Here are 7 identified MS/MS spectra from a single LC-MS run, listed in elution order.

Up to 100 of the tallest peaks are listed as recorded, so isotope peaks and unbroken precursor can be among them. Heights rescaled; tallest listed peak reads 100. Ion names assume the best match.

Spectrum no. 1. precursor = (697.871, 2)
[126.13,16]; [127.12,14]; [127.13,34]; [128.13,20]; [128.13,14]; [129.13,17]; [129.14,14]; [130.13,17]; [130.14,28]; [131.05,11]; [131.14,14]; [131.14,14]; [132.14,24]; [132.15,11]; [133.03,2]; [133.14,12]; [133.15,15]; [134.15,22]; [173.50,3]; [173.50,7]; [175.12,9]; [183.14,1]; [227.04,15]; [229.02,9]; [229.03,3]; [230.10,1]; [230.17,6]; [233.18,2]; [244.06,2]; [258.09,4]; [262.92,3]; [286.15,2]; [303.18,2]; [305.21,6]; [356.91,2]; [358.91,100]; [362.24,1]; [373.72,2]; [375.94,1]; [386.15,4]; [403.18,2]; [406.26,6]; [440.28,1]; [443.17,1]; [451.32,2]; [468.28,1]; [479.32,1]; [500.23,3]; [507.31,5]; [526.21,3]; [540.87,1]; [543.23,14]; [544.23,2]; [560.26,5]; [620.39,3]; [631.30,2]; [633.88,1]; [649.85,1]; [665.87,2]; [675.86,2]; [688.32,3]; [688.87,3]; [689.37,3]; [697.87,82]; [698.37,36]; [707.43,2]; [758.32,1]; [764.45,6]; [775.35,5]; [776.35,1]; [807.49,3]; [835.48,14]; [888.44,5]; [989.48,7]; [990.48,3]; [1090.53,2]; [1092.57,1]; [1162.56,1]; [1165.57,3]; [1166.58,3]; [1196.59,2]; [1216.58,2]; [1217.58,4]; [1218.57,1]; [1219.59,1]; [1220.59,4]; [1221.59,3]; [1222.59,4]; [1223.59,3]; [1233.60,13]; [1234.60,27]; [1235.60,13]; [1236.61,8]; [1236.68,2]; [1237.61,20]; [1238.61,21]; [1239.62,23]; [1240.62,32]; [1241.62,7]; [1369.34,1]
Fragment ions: 175.12 = y1; 303.18 = y2; 560.26 = y4; 631.30 = y5; 688.32 = y6; 775.35 = y7; 888.44 = y8; 989.48 = y9; 406.26 = b1; 507.31 = b2; 620.39 = b3; 707.43 = b4; 764.45 = b5; 835.48 = b6; 1092.57 = b8; 286.15 = y2-17; 543.23 = y4-17; 758.32 = y7-17; 479.32 = a2; 807.49 = a6; 688.87 = prec-18(2+); 697.87 = prec(2+); 386.15 = int PC(cam)Q; 305.21 = cleaved tag; 126.13 = reporter; 127.12 = reporter; 127.13 = reporter; 128.13 = reporter; 128.13 = reporter; 129.13 = reporter; 129.14 = reporter; 130.13 = reporter; 130.14 = reporter; 131.14 = reporter; 131.14 = reporter; 132.14 = reporter; 132.15 = reporter; 133.14 = reporter; 133.15 = reporter; 134.15 = reporter; 544.23 = y4-17 13C; 689.37 = prec-18(2+) 13C; 698.37 = prec(2+) 13C; 776.35 = y7 13C; 990.48 = y9 13C
Candidate sequences:
1. (tmtpro)-TTLSGAPC(cam)QR: 99%

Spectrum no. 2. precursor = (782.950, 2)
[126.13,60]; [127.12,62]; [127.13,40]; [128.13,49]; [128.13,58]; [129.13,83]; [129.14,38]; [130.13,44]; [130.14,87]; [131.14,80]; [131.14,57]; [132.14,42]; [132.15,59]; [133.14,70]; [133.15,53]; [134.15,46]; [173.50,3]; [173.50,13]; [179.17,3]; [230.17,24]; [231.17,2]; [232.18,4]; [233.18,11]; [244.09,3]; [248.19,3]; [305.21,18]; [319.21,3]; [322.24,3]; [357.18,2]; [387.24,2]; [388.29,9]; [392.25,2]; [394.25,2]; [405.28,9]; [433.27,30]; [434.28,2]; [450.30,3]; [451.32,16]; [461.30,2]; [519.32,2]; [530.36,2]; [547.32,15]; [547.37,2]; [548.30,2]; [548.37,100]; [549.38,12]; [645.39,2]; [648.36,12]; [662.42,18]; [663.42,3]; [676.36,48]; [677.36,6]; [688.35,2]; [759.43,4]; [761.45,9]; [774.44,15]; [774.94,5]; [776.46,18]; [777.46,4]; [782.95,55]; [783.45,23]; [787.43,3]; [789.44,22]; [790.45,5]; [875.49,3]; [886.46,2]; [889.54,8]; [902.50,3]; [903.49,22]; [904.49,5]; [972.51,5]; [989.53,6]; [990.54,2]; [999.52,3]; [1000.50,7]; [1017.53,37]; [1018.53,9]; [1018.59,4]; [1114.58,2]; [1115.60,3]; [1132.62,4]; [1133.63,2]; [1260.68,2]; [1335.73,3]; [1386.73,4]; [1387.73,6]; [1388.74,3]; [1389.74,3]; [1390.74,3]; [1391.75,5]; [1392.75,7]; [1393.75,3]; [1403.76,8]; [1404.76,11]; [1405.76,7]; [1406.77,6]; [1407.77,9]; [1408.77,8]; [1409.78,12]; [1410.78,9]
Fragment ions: 451.32 = y1; 548.37 = y2; 662.42 = y3; 776.46 = y4; 889.54 = y5; 1018.59 = y6; 1132.62 = y7; 433.27 = b1; 547.32 = b2; 676.36 = b3; 789.44 = b4; 903.49 = b5; 1017.53 = b6; 1114.58 = b7; 530.36 = y2-18; 645.39 = y3-17; 759.43 = y4-17; 1115.60 = y7-17; 886.46 = b5-17; 999.52 = b6-18; 1000.50 = b6-17; 405.28 = a1; 519.32 = a2; 648.36 = a3; 761.45 = a4; 875.49 = a5; 989.53 = a6; 774.44 = prec-17(2+); 782.95 = prec(2+); 244.09 = int NE; 357.18 = int NEI; 305.21 = cleaved tag; 126.13 = reporter; 127.12 = reporter; 127.13 = reporter; 128.13 = reporter; 128.13 = reporter; 129.13 = reporter; 129.14 = reporter; 130.13 = reporter; 130.14 = reporter; 131.14 = reporter; 131.14 = reporter; 132.14 = reporter; 132.15 = reporter; 133.14 = reporter; 133.15 = reporter; 134.15 = reporter; 434.28 = b1 13C; 549.38 = y2 13C; 663.42 = y3 13C; 677.36 = b3 13C; 774.94 = prec-17(2+) 13C; 777.46 = y4 13C; 783.45 = prec(2+) 13C; 790.45 = b4 13C; 904.49 = b5 13C; 990.54 = a6 13C; 1018.53 = b6 13C; 1133.63 = y7 13C
Candidate sequences:
1. (tmtpro)-QNEINNPK(tmtpro): 99%

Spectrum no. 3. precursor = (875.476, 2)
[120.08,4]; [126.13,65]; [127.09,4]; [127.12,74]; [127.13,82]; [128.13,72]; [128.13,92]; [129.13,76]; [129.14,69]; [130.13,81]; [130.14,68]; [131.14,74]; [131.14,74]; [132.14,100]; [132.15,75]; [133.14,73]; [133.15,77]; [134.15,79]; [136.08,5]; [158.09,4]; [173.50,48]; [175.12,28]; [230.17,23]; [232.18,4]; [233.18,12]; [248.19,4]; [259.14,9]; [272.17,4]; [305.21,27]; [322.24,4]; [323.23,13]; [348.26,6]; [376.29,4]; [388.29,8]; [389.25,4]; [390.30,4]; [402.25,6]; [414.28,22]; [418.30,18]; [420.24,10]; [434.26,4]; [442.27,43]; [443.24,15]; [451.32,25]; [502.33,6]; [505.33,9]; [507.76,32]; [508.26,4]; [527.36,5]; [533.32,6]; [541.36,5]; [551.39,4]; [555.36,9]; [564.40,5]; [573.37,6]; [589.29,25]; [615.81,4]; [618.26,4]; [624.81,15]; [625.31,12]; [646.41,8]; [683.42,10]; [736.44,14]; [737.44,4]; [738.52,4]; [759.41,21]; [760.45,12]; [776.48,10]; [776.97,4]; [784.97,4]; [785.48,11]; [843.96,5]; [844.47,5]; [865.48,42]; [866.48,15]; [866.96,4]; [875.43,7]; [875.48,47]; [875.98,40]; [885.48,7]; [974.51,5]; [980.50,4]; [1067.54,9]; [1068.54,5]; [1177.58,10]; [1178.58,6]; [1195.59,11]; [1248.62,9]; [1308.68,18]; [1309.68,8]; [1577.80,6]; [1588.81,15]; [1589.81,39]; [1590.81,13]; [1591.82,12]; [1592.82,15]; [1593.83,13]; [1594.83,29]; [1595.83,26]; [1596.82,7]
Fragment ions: 175.12 = y1; 389.25 = y3; 502.33 = y4; 573.37 = y5; 736.44 = y6; 865.48 = y7; 980.50 = y8; 1067.54 = y9; 1195.59 = y10; 1308.68 = y11; 442.27 = b1; 555.36 = b2; 683.42 = b3; 885.48 = b5; 507.76 = b6(2+); 1177.58 = b7; 589.29 = b7(2+); 1248.62 = b8; 624.81 = b8(2+); 158.09 = y1-17; 259.14 = y2-17; 615.81 = b8-18(2+); 414.28 = a1; 527.36 = a2; 866.96 = prec-17(2+); 875.48 = prec(2+); 136.08 = Imm-Y; 305.21 = cleaved tag; 126.13 = reporter; 127.12 = reporter; 127.13 = reporter; 128.13 = reporter; 128.13 = reporter; 129.13 = reporter; 129.14 = reporter; 130.13 = reporter; 130.14 = reporter; 131.14 = reporter; 131.14 = reporter; 132.14 = reporter; 132.15 = reporter; 133.14 = reporter; 133.15 = reporter; 134.15 = reporter; 508.26 = b6(2+) 13C; 625.31 = b8(2+) 13C; 737.44 = y6 13C; 866.48 = y7 13C; 875.98 = prec(2+) 13C; 1068.54 = y9 13C; 1178.58 = b7 13C; 1309.68 = y11 13C
Candidate sequences:
1. (tmtpro)-HLQSDEYALLTR: 99%

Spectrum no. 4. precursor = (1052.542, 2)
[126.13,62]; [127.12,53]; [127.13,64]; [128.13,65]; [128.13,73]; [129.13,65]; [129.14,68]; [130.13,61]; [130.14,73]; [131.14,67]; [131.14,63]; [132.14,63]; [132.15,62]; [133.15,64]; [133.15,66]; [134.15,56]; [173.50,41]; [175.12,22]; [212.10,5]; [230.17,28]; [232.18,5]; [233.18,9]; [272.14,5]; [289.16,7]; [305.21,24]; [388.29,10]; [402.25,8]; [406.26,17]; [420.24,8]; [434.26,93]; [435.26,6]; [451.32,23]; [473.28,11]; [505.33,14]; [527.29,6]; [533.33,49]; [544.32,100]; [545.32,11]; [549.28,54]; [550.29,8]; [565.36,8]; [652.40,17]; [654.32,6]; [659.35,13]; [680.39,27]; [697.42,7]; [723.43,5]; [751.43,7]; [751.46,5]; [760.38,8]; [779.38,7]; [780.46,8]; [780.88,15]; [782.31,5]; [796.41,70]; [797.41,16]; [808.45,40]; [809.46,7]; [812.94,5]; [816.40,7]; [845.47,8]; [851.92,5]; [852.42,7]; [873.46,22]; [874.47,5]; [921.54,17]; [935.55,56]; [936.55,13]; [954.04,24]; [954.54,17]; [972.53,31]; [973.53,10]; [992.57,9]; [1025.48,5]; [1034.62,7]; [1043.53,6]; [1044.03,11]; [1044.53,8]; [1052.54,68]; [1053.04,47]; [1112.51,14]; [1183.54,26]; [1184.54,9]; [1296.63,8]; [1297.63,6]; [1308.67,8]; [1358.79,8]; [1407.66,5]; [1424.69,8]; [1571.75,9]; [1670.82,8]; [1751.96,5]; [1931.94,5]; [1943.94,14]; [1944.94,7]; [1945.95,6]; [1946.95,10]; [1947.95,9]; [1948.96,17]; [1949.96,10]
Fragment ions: 175.12 = y1; 289.16 = y2; 402.25 = y3; 473.28 = y4; 544.32 = y5; 659.35 = y6; 796.41 = y7; 1025.48 = y9; 1112.51 = y10; 1183.54 = y11; 1296.63 = y12; 1424.69 = y13; 1571.75 = y14; 1670.82 = y15; 434.26 = b1; 533.33 = b2; 680.39 = b3; 808.45 = b4; 921.54 = b5; 992.57 = b6; 1308.67 = b9; 780.88 = b11(2+); 816.40 = b12(2+); 851.92 = b13(2+); 272.14 = y2-17; 527.29 = y5-17; 779.38 = y7-17; 1407.66 = y13-17; 406.26 = a1; 505.33 = a2; 652.40 = a3; 780.46 = a4; 1043.53 = prec-18(2+); 1044.03 = prec-17(2+); 1052.54 = prec(2+); 305.21 = cleaved tag; 126.13 = reporter; 127.12 = reporter; 127.13 = reporter; 128.13 = reporter; 128.13 = reporter; 129.13 = reporter; 129.14 = reporter; 130.13 = reporter; 130.14 = reporter; 131.14 = reporter; 131.14 = reporter; 132.14 = reporter; 132.15 = reporter; 133.15 = reporter; 133.15 = reporter; 134.15 = reporter; 435.26 = b1 13C; 545.32 = y5 13C; 797.41 = y7 13C; 809.46 = b4 13C; 852.42 = b13(2+) 13C; 1044.53 = prec-17(2+) 13C; 1053.04 = prec(2+) 13C; 1184.54 = y11 13C; 1297.63 = y12 13C
Candidate sequences:
1. (tmtpro)-EVFQIASNDHDAAINR: 99%

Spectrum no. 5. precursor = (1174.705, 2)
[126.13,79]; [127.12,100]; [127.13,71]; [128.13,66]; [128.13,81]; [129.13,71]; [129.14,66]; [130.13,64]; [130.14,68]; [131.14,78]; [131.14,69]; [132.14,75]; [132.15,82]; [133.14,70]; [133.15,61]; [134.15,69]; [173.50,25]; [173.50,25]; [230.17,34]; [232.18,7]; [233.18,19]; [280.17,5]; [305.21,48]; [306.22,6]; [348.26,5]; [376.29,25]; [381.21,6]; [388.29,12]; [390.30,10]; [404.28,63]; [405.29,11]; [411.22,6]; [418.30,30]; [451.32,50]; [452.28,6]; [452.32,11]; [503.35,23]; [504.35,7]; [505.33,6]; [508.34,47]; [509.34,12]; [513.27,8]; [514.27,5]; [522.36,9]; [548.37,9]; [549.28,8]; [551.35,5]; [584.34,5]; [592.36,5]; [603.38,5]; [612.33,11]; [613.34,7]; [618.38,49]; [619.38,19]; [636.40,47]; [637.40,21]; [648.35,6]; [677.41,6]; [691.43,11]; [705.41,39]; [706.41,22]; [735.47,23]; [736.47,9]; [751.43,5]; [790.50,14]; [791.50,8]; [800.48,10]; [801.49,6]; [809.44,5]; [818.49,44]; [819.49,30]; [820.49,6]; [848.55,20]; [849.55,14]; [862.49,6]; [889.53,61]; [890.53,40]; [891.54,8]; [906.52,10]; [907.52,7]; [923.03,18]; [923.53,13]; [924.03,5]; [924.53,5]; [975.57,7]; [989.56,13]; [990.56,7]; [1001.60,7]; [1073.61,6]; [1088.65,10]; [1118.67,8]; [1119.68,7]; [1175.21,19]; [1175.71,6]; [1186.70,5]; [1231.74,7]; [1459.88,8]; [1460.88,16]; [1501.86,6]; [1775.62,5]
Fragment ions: 451.32 = y1; 508.34 = y2; 636.40 = y3; 735.47 = y4; 848.55 = y5; 1459.88 = y11; 404.28 = b1; 503.35 = b2; 618.38 = b3; 705.41 = b4; 818.49 = b5; 889.53 = b6; 1073.61 = b8; 1186.70 = b9; 800.48 = b5-18; 376.29 = a1; 677.41 = a4; 790.50 = a5; 513.27 = int PSITN; 612.33 = int PSITNV; 305.21 = cleaved tag; 126.13 = reporter; 127.12 = reporter; 127.13 = reporter; 128.13 = reporter; 128.13 = reporter; 129.13 = reporter; 129.14 = reporter; 130.13 = reporter; 130.14 = reporter; 131.14 = reporter; 131.14 = reporter; 132.14 = reporter; 132.15 = reporter; 133.14 = reporter; 133.15 = reporter; 134.15 = reporter; 306.22 = cleaved tag 13C; 405.29 = b1 13C; 452.32 = y1 13C; 504.35 = b2 13C; 509.34 = y2 13C; 514.27 = int PSITN 13C; 613.34 = int PSITNV 13C; 619.38 = b3 13C; 637.40 = y3 13C; 706.41 = b4 13C; 736.47 = y4 13C; 791.50 = a5 13C; 801.49 = b5-18 13C; 819.49 = b5 13C; 820.49 = b5 13C2; 849.55 = y5 13C; 890.53 = b6 13C; 891.54 = b6 13C2
Candidate sequences:
1. (tmtpro)-VVDSLAPSITNVLVQGK(tmtpro): 99%

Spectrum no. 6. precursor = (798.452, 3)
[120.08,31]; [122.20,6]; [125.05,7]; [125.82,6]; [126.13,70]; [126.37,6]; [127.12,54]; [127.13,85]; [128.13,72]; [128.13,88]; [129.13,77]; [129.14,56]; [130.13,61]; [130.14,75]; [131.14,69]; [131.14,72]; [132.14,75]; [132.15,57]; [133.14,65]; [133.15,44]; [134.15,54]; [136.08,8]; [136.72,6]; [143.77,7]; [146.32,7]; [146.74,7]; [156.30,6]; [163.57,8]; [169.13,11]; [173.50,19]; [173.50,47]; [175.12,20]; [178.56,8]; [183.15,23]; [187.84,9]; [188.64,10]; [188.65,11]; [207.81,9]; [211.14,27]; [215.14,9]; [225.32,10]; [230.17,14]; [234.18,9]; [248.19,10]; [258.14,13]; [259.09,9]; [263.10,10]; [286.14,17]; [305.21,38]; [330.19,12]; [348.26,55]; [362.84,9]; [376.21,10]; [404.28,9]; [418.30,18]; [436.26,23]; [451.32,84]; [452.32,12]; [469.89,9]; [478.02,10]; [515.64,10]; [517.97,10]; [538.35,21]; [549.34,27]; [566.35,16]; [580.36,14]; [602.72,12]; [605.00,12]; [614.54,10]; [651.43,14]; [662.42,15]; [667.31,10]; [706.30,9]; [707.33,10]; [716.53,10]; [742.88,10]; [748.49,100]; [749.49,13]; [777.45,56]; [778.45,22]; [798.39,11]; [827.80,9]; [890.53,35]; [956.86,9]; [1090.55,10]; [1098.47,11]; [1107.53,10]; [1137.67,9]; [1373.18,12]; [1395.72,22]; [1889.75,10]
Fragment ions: 451.32 = y1; 538.35 = y2; 651.43 = y3; 748.49 = y4; 436.26 = b1; 549.34 = b2; 662.42 = b3; 777.45 = b4; 890.53 = b5; 1395.72 = b9; 120.08 = Imm-F; 305.21 = cleaved tag; 126.13 = reporter; 127.12 = reporter; 127.13 = reporter; 128.13 = reporter; 128.13 = reporter; 129.13 = reporter; 129.14 = reporter; 130.13 = reporter; 130.14 = reporter; 131.14 = reporter; 131.14 = reporter; 132.14 = reporter; 132.15 = reporter; 133.14 = reporter; 133.15 = reporter; 134.15 = reporter; 452.32 = y1 13C; 749.49 = y4 13C; 778.45 = b4 13C
Candidate sequences:
1. (tmtpro)-MLLDIFDENLHPLSK(tmtpro): 99%

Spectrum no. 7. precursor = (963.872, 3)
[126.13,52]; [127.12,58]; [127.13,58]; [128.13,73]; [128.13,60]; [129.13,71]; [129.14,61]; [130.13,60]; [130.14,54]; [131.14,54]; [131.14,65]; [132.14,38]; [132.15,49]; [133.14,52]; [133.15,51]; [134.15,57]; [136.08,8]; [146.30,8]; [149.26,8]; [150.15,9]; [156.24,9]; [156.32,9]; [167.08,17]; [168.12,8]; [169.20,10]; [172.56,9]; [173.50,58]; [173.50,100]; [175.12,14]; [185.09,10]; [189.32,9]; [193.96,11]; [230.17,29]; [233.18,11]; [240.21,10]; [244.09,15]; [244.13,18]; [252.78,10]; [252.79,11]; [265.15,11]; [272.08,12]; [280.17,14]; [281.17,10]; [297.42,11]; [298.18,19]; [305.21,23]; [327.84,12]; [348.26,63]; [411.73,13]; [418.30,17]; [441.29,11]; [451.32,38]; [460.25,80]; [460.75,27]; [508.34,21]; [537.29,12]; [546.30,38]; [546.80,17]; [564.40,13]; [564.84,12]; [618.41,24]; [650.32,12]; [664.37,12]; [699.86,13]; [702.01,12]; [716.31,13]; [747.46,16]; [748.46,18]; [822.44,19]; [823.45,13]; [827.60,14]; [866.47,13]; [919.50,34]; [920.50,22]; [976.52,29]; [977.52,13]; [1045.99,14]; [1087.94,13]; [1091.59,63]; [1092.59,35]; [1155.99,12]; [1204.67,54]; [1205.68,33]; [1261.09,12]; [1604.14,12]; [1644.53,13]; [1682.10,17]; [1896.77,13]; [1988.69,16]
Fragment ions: 451.32 = y1; 508.34 = y2; 822.44 = y5; 411.73 = y5(2+); 919.50 = y6; 460.25 = y6(2+); 976.52 = y7; 618.41 = b3; 747.46 = b4; 1091.59 = b7; 1204.67 = b8; 280.17 = int IPS-18; 298.18 = int IPS; 305.21 = cleaved tag; 126.13 = reporter; 127.12 = reporter; 127.13 = reporter; 128.13 = reporter; 128.13 = reporter; 129.13 = reporter; 129.14 = reporter; 130.13 = reporter; 130.14 = reporter; 131.14 = reporter; 131.14 = reporter; 132.14 = reporter; 132.15 = reporter; 133.14 = reporter; 133.15 = reporter; 134.15 = reporter; 460.75 = y6(2+) 13C; 823.45 = y5 13C; 920.50 = y6 13C; 977.52 = y7 13C; 1092.59 = b7 13C; 1205.68 = b8 13C
Candidate sequences:
1. (tmtpro)-SLLETNEIPSLILWGPPGC(cam)GK(tmtpro): 90%

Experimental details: This sample is of Rattus norvegicus origin. Proteolysis: trypsin. Acquisition details: instrument Orbitrap Fusion, fragmentation HCD.